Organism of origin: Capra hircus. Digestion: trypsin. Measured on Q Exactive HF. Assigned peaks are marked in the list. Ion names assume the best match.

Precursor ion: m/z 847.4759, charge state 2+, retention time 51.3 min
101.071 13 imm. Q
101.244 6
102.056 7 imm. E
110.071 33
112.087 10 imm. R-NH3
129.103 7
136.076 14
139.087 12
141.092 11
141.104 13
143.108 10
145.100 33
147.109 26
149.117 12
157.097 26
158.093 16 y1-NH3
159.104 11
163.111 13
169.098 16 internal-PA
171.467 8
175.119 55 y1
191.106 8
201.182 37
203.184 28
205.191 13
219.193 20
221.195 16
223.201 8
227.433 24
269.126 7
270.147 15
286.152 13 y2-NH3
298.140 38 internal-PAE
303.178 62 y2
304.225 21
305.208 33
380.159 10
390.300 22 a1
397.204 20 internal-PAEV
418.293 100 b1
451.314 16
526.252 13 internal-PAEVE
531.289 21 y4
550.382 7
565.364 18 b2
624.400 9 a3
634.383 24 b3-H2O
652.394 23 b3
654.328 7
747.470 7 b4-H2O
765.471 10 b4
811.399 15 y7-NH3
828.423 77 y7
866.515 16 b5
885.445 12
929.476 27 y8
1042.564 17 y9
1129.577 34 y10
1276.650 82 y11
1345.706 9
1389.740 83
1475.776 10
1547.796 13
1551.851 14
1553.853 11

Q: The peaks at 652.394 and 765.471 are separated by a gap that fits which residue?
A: gap=113.077; residue=leucine or isoleucine (L/I); residue mass=113.084

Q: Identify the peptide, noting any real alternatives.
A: [iTRAQ8plex]-LFSLTPAEVEQR
Posterior probability: 99%

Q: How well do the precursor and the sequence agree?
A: The expected m/z is 847.4749, making the error +1.1 ppm.

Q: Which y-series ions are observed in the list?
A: y1, y2, y4, y7, y8, y9, y10 and y11.

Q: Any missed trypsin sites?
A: No missed sites.

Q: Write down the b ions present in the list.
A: b1, b2, b3, b4 and b5.